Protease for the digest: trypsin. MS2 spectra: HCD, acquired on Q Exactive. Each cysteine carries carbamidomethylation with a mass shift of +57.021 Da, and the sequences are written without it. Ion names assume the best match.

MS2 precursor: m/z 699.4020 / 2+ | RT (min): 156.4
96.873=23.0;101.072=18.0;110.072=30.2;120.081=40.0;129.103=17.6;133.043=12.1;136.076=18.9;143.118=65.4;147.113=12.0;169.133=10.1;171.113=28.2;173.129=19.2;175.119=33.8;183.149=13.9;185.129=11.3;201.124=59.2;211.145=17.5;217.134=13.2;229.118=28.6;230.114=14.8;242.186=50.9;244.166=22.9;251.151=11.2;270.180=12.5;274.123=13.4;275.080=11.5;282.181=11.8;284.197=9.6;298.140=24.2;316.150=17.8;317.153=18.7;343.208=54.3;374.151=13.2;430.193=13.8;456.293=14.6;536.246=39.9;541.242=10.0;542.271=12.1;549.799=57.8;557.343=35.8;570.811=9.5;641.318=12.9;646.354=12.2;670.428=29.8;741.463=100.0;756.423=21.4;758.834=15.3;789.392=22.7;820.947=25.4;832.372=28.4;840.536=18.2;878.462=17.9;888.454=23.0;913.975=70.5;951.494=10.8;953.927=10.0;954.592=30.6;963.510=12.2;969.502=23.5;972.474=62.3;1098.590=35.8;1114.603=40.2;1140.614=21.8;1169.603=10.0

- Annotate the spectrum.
  133.043 is imm C(cam) | 143.118 is a2 | 171.113 is b2 | 175.119 is y1 | 282.181 is internal IPA | 284.197 is b3 | 343.208 is y3 | 374.151 is internal CNV | 456.293 is y4 | 541.242 is b5-17 | 557.343 is y5 | 670.428 is y6 | 741.463 is y7 | 840.536 is y8 | 1114.603 is y10

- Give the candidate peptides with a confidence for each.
  VAICNVALTIPAR, probability 99%

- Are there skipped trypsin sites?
  It has none.

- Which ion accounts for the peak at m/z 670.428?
  The ion y6 gives the peak at m/z 670.428; it corresponds to the last 6 residues (LTIPAR), charge 1+.